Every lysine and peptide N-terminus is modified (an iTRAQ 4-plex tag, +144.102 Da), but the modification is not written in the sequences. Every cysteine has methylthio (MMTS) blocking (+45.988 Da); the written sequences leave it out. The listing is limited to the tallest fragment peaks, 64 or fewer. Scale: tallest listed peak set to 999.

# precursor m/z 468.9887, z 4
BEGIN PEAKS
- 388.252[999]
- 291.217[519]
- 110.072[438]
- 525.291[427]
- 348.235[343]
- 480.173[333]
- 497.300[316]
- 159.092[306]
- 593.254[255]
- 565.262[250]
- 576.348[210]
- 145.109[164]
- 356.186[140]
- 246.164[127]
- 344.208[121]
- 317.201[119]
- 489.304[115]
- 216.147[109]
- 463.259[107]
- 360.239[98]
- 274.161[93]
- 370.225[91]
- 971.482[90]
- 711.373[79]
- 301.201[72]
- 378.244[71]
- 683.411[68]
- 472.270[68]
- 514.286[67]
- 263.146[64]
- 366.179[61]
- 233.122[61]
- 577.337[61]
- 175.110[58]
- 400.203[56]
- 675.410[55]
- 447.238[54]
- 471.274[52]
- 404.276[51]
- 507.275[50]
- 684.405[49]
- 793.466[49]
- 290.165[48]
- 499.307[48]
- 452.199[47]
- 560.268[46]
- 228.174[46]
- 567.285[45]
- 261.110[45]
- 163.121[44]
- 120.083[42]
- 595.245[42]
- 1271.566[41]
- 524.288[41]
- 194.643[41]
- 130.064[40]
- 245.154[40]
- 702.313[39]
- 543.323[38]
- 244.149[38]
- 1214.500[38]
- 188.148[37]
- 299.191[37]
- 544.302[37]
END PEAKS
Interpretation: ATAHWMEENGLTPK - 90%
Modifications: only the fixed ones; Formula: C77[13C]6H129N21[15N]2O24S; Explained intensity: 36%; Backbone bonds with an ion: 5 of 13; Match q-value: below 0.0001; Protein: Heterodisulfide reductase subunit C (DN052_09110, A0A2W1KDP0); Species: Acidithiobacillus ferrooxidans
Identified fragments: H immonium (110.072); whole tag (145.109); W immonium (159.092); b1 (216.147); b4++ (263.146); y1 (291.217); b5++ (356.186); a3 (360.239); b3-H2O (370.225); a4 (497.300); b4-H2O (507.275); b4 (525.291); b5 (711.373); b10 (1271.566)

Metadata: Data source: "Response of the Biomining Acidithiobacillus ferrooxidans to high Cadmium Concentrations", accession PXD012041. Source organism: Acidithiobacillus ferrooxidans ATCC 53993. Protease: trypsin. The experiment used TripleTOF 5600 as its mass spectrometer.